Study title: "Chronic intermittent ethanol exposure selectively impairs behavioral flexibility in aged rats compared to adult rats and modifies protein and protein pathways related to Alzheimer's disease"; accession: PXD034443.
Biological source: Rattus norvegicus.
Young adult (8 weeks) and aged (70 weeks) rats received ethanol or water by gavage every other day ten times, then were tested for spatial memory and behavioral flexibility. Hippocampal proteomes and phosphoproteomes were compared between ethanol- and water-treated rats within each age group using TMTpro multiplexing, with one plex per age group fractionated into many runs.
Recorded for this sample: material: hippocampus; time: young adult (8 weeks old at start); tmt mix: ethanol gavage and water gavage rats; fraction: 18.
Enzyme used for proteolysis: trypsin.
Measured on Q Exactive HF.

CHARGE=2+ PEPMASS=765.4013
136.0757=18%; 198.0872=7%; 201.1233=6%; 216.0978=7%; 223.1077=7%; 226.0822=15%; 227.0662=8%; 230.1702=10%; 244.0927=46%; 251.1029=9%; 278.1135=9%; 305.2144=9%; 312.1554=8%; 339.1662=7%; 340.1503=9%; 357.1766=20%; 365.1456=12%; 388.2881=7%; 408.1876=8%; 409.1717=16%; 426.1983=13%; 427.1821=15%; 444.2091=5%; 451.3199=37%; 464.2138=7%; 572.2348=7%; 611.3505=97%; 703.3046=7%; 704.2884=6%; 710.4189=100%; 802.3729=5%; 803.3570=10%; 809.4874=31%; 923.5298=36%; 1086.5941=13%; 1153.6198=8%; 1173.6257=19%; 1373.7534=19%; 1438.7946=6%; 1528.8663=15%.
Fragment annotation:
* 451.3199 = y1 +K(+304.21)
* 611.3505 = y2 +C(+57.02)
* 710.4189 = y3 +V
* 809.4874 = y4 +V
* 923.5298 = y5 +N
* 1086.5941 = y6 +Y
* 1173.6257 = y7 +S
* 244.0927 = b2 +QD
* 357.1766 = b3 +I
* 444.2091 = b4 +S
* 226.0822 = b2-H2O
* 227.0662 = b2-NH3
* 339.1662 = b3-H2O
* 340.1503 = b3-NH3
* 426.1983 = b4-H2O
* 427.1821 = b4-NH3
* 703.3046 = b6-H2O
* 704.2884 = b6-NH3
* 802.3729 = b7-H2O
* 803.3570 = b7-NH3
* 216.0978 = a2
* 201.1233 = int(IS)
* 223.1077 = int(SY-CO)
* 251.1029 = int(SY)
* 278.1135 = int(YN)
* 365.1456 = int(SYN)
* 464.2138 = int(SYNV)
* 136.0757 = Y immonium
* 305.2144 = cleaved tag
Shortlist: {"QDISYNVVC(+57.02)K(+304.21)": "99%"}
Modifications: carbamidomethylation on C9 and a TMTpro tag on K10; Calculated mass: 1528.7880 Da; Explained intensity: 84%; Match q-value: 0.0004; Protein: receptor protein-tyrosine kinase (Epha4, D3ZZK3); Observed mass: 1528.788 Da